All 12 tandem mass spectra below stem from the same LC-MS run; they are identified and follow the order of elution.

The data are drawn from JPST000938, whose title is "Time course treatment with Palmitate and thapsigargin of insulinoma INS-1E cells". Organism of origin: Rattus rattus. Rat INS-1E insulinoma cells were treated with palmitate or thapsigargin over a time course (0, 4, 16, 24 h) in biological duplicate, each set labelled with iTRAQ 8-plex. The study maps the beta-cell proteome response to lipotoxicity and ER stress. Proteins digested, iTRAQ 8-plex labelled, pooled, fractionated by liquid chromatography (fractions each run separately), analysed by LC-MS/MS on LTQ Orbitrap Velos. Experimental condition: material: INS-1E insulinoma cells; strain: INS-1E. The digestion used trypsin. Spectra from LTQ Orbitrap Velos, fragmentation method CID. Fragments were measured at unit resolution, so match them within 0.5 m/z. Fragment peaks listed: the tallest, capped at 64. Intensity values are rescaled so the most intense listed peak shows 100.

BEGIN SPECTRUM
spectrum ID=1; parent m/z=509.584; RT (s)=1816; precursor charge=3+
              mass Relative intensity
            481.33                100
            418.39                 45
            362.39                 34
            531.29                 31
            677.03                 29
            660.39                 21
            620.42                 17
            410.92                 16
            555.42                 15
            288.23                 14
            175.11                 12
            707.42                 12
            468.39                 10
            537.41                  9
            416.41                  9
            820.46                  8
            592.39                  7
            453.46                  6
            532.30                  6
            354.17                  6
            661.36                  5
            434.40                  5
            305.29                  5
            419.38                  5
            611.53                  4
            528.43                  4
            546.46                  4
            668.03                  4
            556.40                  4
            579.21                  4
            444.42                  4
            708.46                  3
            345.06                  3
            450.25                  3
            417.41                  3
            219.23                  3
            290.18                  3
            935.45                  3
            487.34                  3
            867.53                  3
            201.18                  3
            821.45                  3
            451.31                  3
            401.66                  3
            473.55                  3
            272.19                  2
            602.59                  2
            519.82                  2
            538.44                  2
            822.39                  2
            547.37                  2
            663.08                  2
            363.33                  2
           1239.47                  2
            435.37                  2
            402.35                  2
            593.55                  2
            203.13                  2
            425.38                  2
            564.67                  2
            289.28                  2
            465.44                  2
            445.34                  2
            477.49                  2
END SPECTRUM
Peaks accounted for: 175.11 y1, 288.23 y2, 416.41 y3, 531.29 y4, 660.39 y5, 820.46 y6, 410.92 y6 2+, 935.45 y7, 468.39 y7 2+, 555.42 y9 2+, 418.39 b1, 592.39 b3, 707.42 b4, 867.53 b5, 434.40 b5 2+, 1239.47 b8, 620.42 b8 2+, 677.03 b9 2+, 487.34 b2-H2O, 417.41 y3 iso1, 419.38 b1 iso1, 532.30 y4 iso1, 593.55 b3 iso1, 661.36 y5 iso1, 708.46 b4 iso1, 821.45 y6 iso1
Match: [+304.2054]-LSSDC[+57.0215]EDQIR
Assignment confidence: firm
Modified residues: an iTRAQ 8-plex tag on the N-terminus and carbamidomethylation on C5
Residues whose order the peaks leave open: none

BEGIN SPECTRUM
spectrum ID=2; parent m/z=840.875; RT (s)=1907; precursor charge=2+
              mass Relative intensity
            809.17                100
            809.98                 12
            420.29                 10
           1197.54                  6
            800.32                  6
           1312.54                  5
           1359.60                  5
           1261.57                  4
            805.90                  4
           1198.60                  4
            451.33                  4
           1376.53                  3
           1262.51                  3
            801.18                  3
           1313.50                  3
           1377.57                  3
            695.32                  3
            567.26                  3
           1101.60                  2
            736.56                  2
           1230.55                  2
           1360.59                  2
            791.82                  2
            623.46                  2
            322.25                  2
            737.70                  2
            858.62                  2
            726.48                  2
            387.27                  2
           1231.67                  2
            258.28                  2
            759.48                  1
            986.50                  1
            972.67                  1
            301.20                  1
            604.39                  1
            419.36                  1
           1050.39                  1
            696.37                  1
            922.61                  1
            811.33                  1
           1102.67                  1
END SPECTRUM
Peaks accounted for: 322.25 y2, 451.33 y3, 1261.57 y9, 420.29 b1, 567.26 b2, 695.32 b3, 1101.60 b6, 1230.55 b7, 1359.60 b8, 696.37 b3 iso1, 1102.67 b6 iso1, 1231.67 b7 iso1, 1262.51 y9 iso1, 1360.59 b8 iso1
Match: [+304.2054]-DFQYNEEEM[+15.9949]R
Assignment confidence: good
Modified residues: an iTRAQ 8-plex tag on the N-terminus and oxidation on M9
Residues whose order the peaks leave open: Y4-E6, M9-R10

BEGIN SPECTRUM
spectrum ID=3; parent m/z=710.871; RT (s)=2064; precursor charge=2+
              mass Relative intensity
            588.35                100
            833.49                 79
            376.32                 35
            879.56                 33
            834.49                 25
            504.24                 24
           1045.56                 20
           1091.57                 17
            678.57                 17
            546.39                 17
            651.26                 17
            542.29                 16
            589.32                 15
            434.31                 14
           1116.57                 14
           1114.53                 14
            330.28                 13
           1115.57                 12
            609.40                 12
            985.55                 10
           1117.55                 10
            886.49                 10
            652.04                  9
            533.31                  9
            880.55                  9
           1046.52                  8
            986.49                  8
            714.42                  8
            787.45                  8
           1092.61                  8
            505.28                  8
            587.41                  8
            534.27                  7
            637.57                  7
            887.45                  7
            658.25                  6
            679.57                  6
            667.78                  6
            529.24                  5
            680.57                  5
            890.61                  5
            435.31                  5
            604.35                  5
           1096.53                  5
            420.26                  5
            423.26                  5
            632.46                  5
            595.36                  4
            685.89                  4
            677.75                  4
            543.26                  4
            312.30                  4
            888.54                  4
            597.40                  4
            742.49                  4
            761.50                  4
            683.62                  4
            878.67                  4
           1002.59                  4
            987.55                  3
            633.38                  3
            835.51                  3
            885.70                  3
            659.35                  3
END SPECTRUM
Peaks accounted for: 330.28 y3, 542.29 y5, 833.49 y8, 1045.56 y10, 376.32 b1, 588.35 b3, 742.49 b5, 879.56 b6, 1091.57 b8, 546.39 b8 2+, 312.30 y3-H2O, 543.26 y5 iso1, 589.32 b3 iso1, 834.49 y8 iso1, 880.55 b6 iso1, 1046.52 y10 iso1, 1092.61 b8 iso1
Match: [+304.2054]-APDPGHPDPLT
Assignment confidence: firm
Modified residues: an iTRAQ 8-plex tag on the N-terminus
Residues whose order the peaks leave open: P2-D3, P4-G5, P7-D8, P9-T11

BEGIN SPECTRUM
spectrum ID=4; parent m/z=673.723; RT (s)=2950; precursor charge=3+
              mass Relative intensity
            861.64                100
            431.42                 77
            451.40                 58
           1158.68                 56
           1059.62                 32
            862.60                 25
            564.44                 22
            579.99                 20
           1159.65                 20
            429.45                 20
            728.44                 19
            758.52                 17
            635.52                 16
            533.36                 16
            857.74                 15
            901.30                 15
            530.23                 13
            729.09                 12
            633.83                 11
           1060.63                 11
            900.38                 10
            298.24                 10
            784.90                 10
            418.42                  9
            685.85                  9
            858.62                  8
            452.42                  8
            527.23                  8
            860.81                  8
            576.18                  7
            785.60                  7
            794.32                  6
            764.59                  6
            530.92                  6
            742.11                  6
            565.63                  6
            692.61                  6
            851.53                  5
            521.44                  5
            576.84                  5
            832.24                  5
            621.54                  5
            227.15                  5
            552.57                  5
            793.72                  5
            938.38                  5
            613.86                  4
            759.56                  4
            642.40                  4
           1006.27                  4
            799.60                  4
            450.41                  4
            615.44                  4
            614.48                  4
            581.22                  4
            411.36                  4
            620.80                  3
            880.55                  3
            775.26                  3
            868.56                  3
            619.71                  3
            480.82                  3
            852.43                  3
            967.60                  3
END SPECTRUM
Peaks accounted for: 451.40 y1, 564.44 y2, 635.52 y3, 764.59 y4, 861.64 y5, 431.42 y5 2+, 418.42 b1, 533.36 b2, 758.52 b5, 429.45 b6 2+, 1059.62 b8, 1158.68 b9, 579.99 b9 2+, 728.44 b12 2+, 784.90 b13 2+, 521.44 b8-H2O 2+, 452.42 y1 iso1, 565.63 y2 iso1, 759.56 b5 iso1, 862.60 y5 iso1, 1060.63 b8 iso1, 1159.65 b9 iso1
Match: [+304.2054]-LDPGAVSDVPEAIK[+304.2054]
Assignment confidence: firm
Modified residues: an iTRAQ 8-plex tag on the N-terminus and an iTRAQ 8-plex tag on K14
Residues whose order the peaks leave open: P3-A5, S7-D8

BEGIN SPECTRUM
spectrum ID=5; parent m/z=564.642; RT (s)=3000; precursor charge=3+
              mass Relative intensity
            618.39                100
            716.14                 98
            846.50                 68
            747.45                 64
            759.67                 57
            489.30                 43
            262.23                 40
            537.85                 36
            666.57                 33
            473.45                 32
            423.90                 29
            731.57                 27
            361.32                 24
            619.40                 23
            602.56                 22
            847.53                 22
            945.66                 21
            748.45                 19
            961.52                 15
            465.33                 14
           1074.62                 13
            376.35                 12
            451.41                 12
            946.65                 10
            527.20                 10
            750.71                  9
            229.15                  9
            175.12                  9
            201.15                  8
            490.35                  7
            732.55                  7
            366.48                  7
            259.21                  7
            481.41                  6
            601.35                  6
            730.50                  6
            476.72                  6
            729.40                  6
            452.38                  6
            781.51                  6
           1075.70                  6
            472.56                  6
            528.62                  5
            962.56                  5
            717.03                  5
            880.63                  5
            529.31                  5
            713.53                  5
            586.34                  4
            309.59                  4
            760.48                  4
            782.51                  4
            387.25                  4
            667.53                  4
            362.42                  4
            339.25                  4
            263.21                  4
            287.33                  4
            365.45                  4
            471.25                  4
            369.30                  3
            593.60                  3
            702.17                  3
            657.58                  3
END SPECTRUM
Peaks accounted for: 175.12 y1, 262.23 y2, 361.32 y3, 489.30 y4, 618.39 y5, 747.45 y6, 846.50 y7, 423.90 y7 2+, 961.52 y8, 481.41 y8 2+, 376.35 b1, 731.57 b4, 945.66 b6, 473.45 b6 2+, 666.57 b9 2+, 716.14 b10 2+, 759.67 b11 2+, 601.35 y5-NH3, 729.40 y6-H2O, 713.53 b4-H2O, 750.71 b11-H2O 2+, 537.85 y9 2+ or b7 2+, 602.56 y10 2+ or b8 2+, 1074.62 y9 or b7, 362.42 y3 iso1, 490.35 y4 iso1, 619.40 y5 iso1, 732.55 b4 iso1, 748.45 y6 iso1, 847.53 y7 iso1, 946.65 b6 iso1, 962.56 y8 iso1
Match: [+304.2054]-ALEIDVEEQVSR
Assignment confidence: firm
Modified residues: an iTRAQ 8-plex tag on the N-terminus
Residues whose order the peaks leave open: L2-I4

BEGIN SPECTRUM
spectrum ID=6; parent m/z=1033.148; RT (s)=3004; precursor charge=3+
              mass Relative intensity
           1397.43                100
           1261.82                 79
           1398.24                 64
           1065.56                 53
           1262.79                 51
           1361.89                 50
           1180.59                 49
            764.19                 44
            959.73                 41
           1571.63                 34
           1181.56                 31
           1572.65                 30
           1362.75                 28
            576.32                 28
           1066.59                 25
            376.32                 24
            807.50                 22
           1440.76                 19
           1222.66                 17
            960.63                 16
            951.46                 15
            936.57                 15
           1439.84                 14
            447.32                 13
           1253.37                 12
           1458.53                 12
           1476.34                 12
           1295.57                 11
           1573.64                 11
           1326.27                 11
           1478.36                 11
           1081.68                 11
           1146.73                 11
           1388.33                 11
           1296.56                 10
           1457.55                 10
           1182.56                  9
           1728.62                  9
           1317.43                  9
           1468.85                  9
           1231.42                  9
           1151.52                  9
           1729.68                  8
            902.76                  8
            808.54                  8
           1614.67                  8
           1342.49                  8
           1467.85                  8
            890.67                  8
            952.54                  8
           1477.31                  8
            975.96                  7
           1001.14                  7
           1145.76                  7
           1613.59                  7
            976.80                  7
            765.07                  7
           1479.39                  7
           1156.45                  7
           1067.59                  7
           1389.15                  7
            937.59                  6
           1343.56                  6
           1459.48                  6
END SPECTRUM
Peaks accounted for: 807.50 y7, 936.57 y8, 1065.56 y9, 1180.59 y10, 1295.57 y11, 1571.63 y13, 1156.45 y19 2+, 1261.82 y21 2+, 1326.27 y22 2+, 1361.89 y23 2+, 376.32 b1, 447.32 b2, 576.32 b3, 764.19 b11 2+, 959.73 b14 2+, 1081.68 b16 2+, 808.54 y7 iso1, 937.59 y8 iso1, 1066.59 y9 iso1, 1181.56 y10 iso1, 1572.65 y13 iso1
Match: [+304.2054]-AAEPNSFARYDFEDDEESTIYAPR
Assignment confidence: good
Modified residues: an iTRAQ 8-plex tag on the N-terminus
Residues whose order the peaks leave open: P4-N5, S6-D11, F12-E13, S18-R24

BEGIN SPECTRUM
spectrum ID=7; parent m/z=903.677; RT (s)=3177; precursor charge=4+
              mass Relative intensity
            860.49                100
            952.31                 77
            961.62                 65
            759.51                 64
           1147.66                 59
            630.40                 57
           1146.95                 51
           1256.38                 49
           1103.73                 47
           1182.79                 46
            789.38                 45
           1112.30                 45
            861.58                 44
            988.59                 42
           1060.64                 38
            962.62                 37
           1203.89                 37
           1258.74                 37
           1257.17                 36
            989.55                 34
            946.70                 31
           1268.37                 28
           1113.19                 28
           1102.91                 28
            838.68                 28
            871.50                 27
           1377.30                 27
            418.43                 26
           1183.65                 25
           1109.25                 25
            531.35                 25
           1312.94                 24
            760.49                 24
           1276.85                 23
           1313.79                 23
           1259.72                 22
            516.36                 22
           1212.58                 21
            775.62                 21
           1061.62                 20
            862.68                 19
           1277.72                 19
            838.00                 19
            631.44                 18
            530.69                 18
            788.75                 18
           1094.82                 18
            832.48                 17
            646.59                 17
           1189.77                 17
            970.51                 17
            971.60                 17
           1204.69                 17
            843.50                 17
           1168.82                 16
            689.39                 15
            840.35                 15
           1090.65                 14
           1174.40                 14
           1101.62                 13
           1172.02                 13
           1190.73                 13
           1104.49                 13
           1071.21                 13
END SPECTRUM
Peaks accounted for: 516.36 y4, 630.40 y5, 759.51 y6, 860.49 y7, 988.59 y8, 1101.62 y9, 1112.30 y18 2+, 1168.82 y19 2+, 946.70 y24 3+, 418.43 b1, 646.59 b3, 775.62 b4, 961.62 b6, 1060.64 b7, 1189.77 b8, 1146.95 b17 2+, 1182.79 b18 2+, 1256.38 b19 2+, 1312.94 b20 2+, 843.50 y7-NH3, 970.51 y8-H2O, 1258.74 b9-H2O, 1276.85 y21 2+ or b9, 631.44 y5 iso1, 760.49 y6 iso1, 861.58 y7 iso1, 962.62 b6 iso1, 1061.62 b7 iso1, 1190.73 b8 iso1, 1259.72 b9-H2O iso1
Match: [+304.2054]-IIDEEGVESINDM[+15.9949]FHENAM[+15.9949]LQTENNNLR
Assignment confidence: firm
Modified residues: an iTRAQ 8-plex tag on the N-terminus, oxidation on M13 and oxidation on M19
Residues whose order the peaks leave open: I2-D3, E5-G6, N11-N17, N25-R28

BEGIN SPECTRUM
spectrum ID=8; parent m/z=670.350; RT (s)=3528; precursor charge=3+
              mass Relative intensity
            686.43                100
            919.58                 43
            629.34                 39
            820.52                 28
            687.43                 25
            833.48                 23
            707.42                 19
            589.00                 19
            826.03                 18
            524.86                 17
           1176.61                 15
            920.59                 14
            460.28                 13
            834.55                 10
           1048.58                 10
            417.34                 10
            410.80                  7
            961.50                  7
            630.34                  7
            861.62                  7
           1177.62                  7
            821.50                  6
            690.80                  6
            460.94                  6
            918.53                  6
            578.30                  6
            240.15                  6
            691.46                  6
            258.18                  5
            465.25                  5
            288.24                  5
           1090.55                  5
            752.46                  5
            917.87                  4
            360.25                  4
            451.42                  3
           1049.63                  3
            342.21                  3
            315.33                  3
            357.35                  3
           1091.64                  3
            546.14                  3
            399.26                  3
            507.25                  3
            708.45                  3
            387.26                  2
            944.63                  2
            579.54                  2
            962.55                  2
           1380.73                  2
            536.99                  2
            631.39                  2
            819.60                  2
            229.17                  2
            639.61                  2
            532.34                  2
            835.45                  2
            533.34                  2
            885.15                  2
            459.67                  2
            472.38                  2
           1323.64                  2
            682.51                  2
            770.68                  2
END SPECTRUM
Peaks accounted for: 288.24 y2, 417.34 y3, 532.34 y4, 629.34 y5, 315.33 y5 2+, 686.43 y6, 833.48 y7, 961.50 y8, 1090.55 y9, 465.25 b1, 578.30 b2, 707.42 b3, 820.52 b4, 919.58 b5, 460.28 b5 2+, 1048.58 b6, 524.86 b6 2+, 1176.61 b7, 589.00 b7 2+, 1380.73 b9, 861.62 b12 2+, 399.26 y3-H2O, 630.34 y5 iso1, 687.43 y6 iso1, 708.45 b3 iso1, 821.50 b4 iso1, 834.55 y7 iso1, 920.59 b5 iso1, 962.55 y8 iso1, 1049.63 b6 iso1, 1091.64 y9 iso1, 1177.62 b7 iso1
Match: [+304.2054]-C[+57.0215]LELVEQFGPDELR
Assignment confidence: firm
Modified residues: an iTRAQ 8-plex tag on the N-terminus and carbamidomethylation on C1
Residues whose order the peaks leave open: L13-R14

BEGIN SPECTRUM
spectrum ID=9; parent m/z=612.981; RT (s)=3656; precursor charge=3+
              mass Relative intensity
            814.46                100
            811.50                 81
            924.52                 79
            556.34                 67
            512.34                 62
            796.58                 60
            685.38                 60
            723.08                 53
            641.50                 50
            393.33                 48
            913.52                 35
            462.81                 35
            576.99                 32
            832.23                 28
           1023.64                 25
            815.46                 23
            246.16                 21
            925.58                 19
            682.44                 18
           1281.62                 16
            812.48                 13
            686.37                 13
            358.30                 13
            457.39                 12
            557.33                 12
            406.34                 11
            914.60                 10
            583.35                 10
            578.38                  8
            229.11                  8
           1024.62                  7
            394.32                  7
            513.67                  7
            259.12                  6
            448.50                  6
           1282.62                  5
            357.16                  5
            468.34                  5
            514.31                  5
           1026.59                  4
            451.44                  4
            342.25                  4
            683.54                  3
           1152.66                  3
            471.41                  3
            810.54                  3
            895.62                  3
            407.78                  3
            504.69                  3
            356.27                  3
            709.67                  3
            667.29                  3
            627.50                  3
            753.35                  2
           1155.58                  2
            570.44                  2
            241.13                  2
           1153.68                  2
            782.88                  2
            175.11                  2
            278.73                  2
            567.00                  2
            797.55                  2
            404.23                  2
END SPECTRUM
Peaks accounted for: 175.11 y1, 246.16 y2, 393.33 y3, 556.34 y4, 278.73 y4 2+, 685.38 y5, 814.46 y6, 407.78 y6 2+, 913.52 y7, 457.39 y7 2+, 1026.59 y8, 1155.58 y9, 578.38 y9 2+, 468.34 b1, 583.35 b2, 682.44 b3, 811.50 b4, 406.34 b4 2+, 924.52 b5, 462.81 b5 2+, 1023.64 b6, 512.34 b6 2+, 1152.66 b7, 576.99 b7 2+, 1281.62 b8, 641.50 b8 2+, 723.08 b9 2+, 796.58 b10 2+, 832.23 b11 2+, 229.11 y2-NH3, 667.29 y5-H2O, 394.32 y3 iso1, 557.33 y4 iso1, 683.54 b3 iso1, 686.37 y5 iso1, 812.48 b4 iso1, 815.46 y6 iso1, 914.60 y7 iso1, 925.58 b5 iso1, 1024.62 b6 iso1, 1153.68 b7 iso1, 1282.62 b8 iso1
Match: [+304.2054]-YDVEIVEEYFAR
Assignment confidence: firm
Modified residues: an iTRAQ 8-plex tag on the N-terminus
Residues whose order the peaks leave open: none

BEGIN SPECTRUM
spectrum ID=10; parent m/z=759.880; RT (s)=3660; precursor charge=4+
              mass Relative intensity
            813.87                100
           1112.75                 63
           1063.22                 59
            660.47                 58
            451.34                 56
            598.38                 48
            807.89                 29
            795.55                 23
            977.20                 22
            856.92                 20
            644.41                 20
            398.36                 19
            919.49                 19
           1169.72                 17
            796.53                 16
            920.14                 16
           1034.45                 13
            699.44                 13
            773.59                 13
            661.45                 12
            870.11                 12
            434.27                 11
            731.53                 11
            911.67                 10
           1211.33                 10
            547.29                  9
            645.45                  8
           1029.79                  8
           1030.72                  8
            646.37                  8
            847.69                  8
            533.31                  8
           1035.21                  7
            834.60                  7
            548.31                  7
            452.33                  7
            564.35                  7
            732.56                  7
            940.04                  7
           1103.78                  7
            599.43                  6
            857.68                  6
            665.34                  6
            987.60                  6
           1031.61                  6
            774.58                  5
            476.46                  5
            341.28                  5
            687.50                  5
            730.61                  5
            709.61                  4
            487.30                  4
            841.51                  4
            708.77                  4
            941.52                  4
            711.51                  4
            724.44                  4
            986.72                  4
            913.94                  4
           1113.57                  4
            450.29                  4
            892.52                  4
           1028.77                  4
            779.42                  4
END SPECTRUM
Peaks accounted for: 451.34 y1, 598.38 y2, 699.44 y3, 665.34 b4, 779.42 b5, 892.52 b6, 834.60 b12 2+, 870.11 b13 2+, 919.49 b14 2+, 977.20 b15 2+, 1034.45 b16 2+, 1063.22 b17 2+, 1112.75 b18 2+, 1169.72 b19 2+, 434.27 y1-NH3, 795.55 y4-H2O, 1211.33 b20-H2O 2+, 452.33 y1 iso1, 599.43 y2 iso1, 796.53 y4-H2O iso1
Match: [+304.2054]-GSTDNLM[+15.9949]DDIERAVDDGVNTFK[+304.2054]
Assignment confidence: firm
Modified residues: an iTRAQ 8-plex tag on the N-terminus, oxidation on M7 and an iTRAQ 8-plex tag on K22
Residues whose order the peaks leave open: G1-D4, M7-R12

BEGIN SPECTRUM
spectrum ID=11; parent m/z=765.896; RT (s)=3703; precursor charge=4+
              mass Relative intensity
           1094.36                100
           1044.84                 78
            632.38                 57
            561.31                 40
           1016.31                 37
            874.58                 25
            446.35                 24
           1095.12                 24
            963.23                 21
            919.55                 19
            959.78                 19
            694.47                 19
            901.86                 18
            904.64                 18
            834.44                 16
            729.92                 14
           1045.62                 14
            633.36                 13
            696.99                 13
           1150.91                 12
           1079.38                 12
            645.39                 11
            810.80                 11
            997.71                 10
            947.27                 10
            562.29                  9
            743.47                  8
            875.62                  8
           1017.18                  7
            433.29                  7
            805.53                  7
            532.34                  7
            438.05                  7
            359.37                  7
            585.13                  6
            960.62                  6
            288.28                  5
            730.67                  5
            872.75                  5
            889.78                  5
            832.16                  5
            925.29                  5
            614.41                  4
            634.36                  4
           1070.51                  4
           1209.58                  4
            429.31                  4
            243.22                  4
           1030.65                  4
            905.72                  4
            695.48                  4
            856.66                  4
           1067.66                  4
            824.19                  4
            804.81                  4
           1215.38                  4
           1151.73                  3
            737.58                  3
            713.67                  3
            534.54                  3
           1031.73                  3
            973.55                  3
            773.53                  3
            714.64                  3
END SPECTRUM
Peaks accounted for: 288.28 y2, 359.37 y3, 446.35 y4, 561.31 y5, 632.38 y6, 874.58 y8, 973.55 y9, 1030.65 y10, 832.16 y15 2+, 889.78 y16 2+, 947.27 y17 2+, 997.71 y18 2+, 1079.38 y19 2+, 433.29 b1, 532.34 b2, 645.39 b3, 805.53 b4, 904.64 b5, 1067.66 b6, 959.78 b13 2+, 1016.31 b14 2+, 1044.84 b15 2+, 1094.36 b16 2+, 1150.91 b17 2+, 1215.38 b18 2+, 429.31 y4-NH3, 614.41 y6-H2O, 743.47 y7-H2O, 562.29 y5 iso1, 633.36 y6 iso1, 875.62 y8 iso1, 905.72 b5 iso1, 1031.73 y10 iso1
Match: [+304.2054]-QVIC[+57.0215]VYTDDFTDRLGVLEADSAIR
Assignment confidence: firm
Modified residues: an iTRAQ 8-plex tag on the N-terminus and carbamidomethylation on C4
Residues whose order the peaks leave open: F10-R13, I23-R24

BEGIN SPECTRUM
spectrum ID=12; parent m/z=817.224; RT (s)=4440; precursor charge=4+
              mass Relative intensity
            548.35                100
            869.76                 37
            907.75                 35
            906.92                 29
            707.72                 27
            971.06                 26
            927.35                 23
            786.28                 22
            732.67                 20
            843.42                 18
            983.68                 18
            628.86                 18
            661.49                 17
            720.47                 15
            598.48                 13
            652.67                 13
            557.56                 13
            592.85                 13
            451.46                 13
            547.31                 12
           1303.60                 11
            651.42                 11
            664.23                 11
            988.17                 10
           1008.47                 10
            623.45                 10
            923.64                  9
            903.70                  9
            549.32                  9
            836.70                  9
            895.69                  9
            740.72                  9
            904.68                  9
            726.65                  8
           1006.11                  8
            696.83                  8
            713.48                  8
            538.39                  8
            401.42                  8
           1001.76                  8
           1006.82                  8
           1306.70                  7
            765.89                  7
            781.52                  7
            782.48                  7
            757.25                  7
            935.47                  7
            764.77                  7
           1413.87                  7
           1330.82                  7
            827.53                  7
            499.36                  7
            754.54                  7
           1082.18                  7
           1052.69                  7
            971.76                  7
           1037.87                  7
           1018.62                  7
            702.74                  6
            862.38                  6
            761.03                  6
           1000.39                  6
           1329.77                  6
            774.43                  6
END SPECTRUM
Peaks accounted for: 451.46 y1, 548.35 y2, 661.49 y3, 732.67 y4, 1329.77 y9, 927.35 y14 2+, 971.06 y15 2+, 1006.11 y16 2+, 547.31 b2, 557.56 b7 2+, 1413.87 b11, 754.54 b4-H2O, 895.69 b15-H2O 2+, 1303.60 b22 2+ or y22-NH3 2+, 549.32 y2 iso1
Match: [+304.2054]-EIPQLLDAAASPLIAEQEVLQALPK[+304.2054]
Assignment confidence: good
Modified residues: an iTRAQ 8-plex tag on the N-terminus and an iTRAQ 8-plex tag on K25
Residues whose order the peaks leave open: E1-I2, P3-D7, P12-E16, Q17-Q21